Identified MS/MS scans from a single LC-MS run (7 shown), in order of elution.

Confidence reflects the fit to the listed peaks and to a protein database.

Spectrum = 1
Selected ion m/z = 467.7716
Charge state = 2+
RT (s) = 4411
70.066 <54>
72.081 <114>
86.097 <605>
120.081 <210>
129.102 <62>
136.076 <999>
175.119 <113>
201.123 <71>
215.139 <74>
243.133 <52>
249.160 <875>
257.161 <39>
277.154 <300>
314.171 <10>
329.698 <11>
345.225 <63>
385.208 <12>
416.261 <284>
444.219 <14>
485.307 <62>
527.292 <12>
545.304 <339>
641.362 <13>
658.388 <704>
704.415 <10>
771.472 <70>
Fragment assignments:
175.12	y1
345.23	y3
416.26	y4
545.30	y5
658.39	y6
329.70	y6^2+
771.47	y7
277.15	b2
257.16	y2-17
527.29	y5-18
641.36	y6-17
249.16	a2
215.14	int LE-28
243.13	int LE
314.17	int LEA
385.21	int LEAA
72.08	imm(V)
86.10	imm(L/I)
136.08	imm(Y)
Likeliest peptide: YLLEAAVR
Probability: 0.99
Error: +0.3 ppm | Backbone bonds with an ion: 6 of 7 | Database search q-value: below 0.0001

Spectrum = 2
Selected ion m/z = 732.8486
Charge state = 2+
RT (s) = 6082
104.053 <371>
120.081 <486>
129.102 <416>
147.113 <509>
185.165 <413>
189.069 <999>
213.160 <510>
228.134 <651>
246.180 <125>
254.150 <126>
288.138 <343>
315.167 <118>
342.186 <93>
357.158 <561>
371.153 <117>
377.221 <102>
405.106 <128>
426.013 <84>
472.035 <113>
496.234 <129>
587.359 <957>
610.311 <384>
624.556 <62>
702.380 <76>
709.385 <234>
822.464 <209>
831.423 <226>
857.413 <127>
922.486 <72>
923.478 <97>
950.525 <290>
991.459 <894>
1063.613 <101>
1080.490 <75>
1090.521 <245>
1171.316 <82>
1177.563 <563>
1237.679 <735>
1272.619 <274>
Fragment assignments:
147.11	y1
246.18	y2
377.22	y3
587.36	y5
702.38	y6
831.42	y7
991.46	y8
496.23	y8^2+
1090.52	y9
1177.56	y10
189.07	b2
288.14	b3
129.10	y1-18
357.16	b4-18
342.19	int PLM
405.11	int C[+57.0215]ED
104.05	imm(M)
Likeliest peptide: MGVSVC[+57.0215]EDPLMVK
Probability: 0.99
Error: +0.3 ppm | Backbone bonds with an ion: 10 of 12 | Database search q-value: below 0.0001
Looks chimeric with: VQSSLQIVSGFATK, charge 2, m/z 732.91; its peaks: b2 228.13, b3 315.17, y7 709.39, y9 950.53, y10 1063.61, y12 1237.68

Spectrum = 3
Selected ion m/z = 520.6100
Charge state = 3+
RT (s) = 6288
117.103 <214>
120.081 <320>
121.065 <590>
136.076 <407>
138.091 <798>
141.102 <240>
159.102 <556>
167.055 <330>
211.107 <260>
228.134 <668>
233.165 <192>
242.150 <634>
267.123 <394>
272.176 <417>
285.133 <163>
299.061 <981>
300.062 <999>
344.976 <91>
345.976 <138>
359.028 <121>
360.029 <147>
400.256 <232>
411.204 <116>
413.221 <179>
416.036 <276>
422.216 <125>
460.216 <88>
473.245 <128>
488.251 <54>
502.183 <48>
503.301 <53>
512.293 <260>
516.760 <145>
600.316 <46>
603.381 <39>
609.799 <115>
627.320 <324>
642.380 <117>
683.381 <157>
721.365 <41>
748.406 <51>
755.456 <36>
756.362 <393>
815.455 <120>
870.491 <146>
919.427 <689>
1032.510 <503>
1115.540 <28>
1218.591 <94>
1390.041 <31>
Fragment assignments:
413.22	y3
512.29	y4
627.32	y5
756.36	y6
919.43	y7
460.22	y7^2+
1032.51	y8
516.76	y8^2+
1218.59	y9
609.80	y9^2+
228.13	b2
721.37	y11-18^2+
211.11	b2-17
136.08	imm(Y)
Likeliest peptide: VQIWLYEDVTHR as its M+1 isotope
Probability: 0.90
Backbone bonds with an ion: 8 of 11

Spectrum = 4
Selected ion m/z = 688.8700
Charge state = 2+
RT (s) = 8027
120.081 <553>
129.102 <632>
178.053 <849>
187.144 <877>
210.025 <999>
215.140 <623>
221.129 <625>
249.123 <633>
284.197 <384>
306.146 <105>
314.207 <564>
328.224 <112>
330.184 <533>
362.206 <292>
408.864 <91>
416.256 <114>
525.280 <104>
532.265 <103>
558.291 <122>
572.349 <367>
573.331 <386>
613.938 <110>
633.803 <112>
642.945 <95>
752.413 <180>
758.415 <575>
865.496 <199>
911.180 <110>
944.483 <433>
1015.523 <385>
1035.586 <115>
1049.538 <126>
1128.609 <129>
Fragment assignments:
416.26	y4
572.35	y6
758.42	y8
944.48	y9
1015.52	y10
1128.61	y11
249.12	b2
362.21	b3
221.13	a2
120.08	imm(F)
Likeliest peptide: TFLAWADGVGIAR
Probability: 0.99
Error: +0.4 ppm | Backbone bonds with an ion: 6 of 12 | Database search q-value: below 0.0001

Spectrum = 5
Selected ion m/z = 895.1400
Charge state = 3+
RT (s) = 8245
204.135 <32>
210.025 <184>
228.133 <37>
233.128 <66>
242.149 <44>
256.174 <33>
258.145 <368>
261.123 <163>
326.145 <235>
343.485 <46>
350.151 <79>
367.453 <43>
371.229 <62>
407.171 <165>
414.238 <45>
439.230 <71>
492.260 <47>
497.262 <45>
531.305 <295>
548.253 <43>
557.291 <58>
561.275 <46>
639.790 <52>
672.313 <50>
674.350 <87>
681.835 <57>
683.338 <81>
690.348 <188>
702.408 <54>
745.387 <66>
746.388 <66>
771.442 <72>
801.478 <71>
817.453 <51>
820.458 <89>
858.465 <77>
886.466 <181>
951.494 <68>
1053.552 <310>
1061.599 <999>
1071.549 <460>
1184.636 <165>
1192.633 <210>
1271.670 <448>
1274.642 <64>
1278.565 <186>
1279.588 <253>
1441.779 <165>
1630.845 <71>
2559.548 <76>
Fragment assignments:
204.14	y2
702.41	y7
801.48	y8
1061.60	y10
531.31	y10^2+
1192.63	y11
1630.85	y15
258.15	b3
371.23	b4
557.29	b6
672.31	b7
1053.55	b11
746.39	b15^2+
242.15	int AIG
326.15	int PNN
439.23	int PNNL
674.35	int PYVSQV
Likeliest peptide: SGLIGEDPKGVPNNLMPYVSQVAIGK
Probability: 0.90
Error: -2.6 ppm | Backbone bonds with an ion: 10 of 25 | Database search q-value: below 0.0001

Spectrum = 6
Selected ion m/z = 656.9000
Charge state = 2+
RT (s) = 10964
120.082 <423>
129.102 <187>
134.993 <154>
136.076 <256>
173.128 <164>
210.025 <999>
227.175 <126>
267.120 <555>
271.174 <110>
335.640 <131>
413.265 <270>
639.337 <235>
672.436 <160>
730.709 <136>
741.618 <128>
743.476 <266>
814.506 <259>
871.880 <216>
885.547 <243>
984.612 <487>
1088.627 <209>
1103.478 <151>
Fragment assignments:
672.44	y6
743.48	y7
814.51	y8
885.55	y9
984.61	y10
271.17	y2-17
Likeliest peptide: GASIVAAAISALLR
Probability: 0.90
Error: -1.5 ppm | Backbone bonds with an ion: 5 of 13 | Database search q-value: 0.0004

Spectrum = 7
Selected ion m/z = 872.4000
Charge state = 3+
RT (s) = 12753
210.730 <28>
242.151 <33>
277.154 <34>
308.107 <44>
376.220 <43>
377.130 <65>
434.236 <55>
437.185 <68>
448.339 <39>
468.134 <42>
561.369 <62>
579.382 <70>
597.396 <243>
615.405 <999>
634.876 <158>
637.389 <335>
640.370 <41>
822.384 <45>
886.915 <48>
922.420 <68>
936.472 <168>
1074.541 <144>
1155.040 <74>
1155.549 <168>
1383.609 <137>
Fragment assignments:
434.24	y4
922.42	y8
1383.61	y12
886.92	y15^2+
936.47	y16^2+
1074.54	y18^2+
308.11	b2
468.13	b3
376.22	int YLV
437.19	int C[+57.0215]YL
Likeliest peptide: FC[+57.0215]C[+57.0215]YLVYILSDMKEMIDATSR
Probability: 0.90
Error: -6.0 ppm | Backbone bonds with an ion: 7 of 20 | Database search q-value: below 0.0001

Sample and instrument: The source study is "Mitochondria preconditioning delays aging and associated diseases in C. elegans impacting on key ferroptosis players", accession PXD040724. In terms of species, the sample is from Caenorhabditis elegans. The study asks whether mild iron depletion, through frataxin silencing or the iron chelator bipyridine, protects C. elegans against hypoxia-, age- and proteotoxicity-induced neuromuscular decline, possibly by counteracting ferroptosis. Proteomics of worm lysates was used to examine the mechanism. Experimental condition: material: whole worms; extract: tryptic digest of worm lysate. Protease for the digest: trypsin. MS/MS acquired on Q Exactive.